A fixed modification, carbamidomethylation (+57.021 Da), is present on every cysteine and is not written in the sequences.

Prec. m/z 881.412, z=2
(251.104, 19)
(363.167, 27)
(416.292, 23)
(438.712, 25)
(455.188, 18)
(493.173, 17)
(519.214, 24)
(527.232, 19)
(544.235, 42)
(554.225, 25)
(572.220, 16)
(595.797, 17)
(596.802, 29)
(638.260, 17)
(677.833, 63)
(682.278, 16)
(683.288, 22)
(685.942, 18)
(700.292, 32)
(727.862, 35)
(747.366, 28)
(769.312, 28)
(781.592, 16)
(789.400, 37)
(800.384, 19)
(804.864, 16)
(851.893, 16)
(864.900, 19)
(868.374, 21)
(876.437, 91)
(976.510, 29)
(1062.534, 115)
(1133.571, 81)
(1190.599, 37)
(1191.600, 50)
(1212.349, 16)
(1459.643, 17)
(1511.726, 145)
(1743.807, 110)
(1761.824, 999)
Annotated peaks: 416.292 = y3 | 789.400 = y6 | 876.437 = y7 | 1062.534 = y9 | 1133.571 = y10 | 1190.599 = y11 | 595.797 = y11^2+ | 727.862 = y13^2+ | 1511.726 = y14 | 251.104 = b2 | 700.292 = b7 | 1459.643 = b14 | 747.366 = y14-18^2+ | 554.225 = b5-18 | 682.278 = b7-18 | 769.312 = b8-18 | 868.374 = b9-18 | 1761.824 = p | 1191.600 = y11 isotope
Putative peptide: YSGTYGASVSDEELKR, 99%
Mods: none | Monoisotopic mass: 1760.8217 Da | Share of listed intensity explained: 76% | Bonds covered: 9 of 15 | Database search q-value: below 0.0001 | Protein: MICOS complex subunit MIC19 (CHCHD3, Q5E9D3) | Residues: 49-64 | Precursor neutral mass: 1760.809 Da | Order taken from the database: Y1-S2, T4-Y5, S8-V9, D11-E13, K15-R16

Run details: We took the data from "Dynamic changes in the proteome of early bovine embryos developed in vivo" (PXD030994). Sample from Bos taurus. Protease: trypsin. Instrument used: timsTOF Pro.